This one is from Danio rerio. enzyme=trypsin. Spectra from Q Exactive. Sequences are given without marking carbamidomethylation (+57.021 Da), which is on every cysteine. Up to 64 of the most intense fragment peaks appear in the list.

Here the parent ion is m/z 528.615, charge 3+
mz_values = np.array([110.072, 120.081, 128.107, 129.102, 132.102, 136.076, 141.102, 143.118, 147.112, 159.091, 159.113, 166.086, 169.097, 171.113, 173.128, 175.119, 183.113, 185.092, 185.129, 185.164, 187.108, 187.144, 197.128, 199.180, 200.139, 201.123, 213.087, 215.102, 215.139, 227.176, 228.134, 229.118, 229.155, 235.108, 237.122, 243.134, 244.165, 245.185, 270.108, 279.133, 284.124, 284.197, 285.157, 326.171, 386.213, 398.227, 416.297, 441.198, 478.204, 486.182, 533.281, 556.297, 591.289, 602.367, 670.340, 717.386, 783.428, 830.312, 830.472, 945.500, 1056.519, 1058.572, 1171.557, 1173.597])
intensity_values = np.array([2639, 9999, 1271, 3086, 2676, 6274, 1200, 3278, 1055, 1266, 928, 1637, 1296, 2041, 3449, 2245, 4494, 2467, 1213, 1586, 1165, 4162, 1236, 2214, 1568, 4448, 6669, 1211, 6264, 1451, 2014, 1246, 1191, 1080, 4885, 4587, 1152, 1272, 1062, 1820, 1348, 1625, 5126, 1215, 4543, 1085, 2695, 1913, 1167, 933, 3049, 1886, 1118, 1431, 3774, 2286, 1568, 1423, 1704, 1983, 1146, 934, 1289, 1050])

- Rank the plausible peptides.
  LEAPDIDLDADLRK 0.99

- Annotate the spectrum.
  y_1 147.112, y_3 416.297, y_5 602.367, y_6 717.386, y_7 830.472, y_8 945.500, y_9 1058.572, y_10 1173.597, b_2 243.134, y_1-H2O 129.102, y_3-NH3^2+ 200.139, a_2 215.139